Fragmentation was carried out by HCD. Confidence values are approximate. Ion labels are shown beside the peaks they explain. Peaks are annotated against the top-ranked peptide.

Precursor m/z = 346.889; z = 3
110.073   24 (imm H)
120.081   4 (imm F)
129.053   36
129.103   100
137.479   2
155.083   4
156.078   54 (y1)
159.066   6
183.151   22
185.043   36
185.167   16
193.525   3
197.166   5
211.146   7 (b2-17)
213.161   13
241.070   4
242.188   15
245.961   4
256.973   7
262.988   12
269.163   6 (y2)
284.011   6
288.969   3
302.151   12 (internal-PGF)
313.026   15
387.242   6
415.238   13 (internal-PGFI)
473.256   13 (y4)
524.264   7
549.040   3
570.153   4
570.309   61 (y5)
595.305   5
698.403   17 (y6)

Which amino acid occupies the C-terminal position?
Histidine, H.

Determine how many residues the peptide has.
The peptide is 9 residues long.

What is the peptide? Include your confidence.
KVIKPGFIH [99%]

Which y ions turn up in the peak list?
y1, y2, y4, y5 and y6.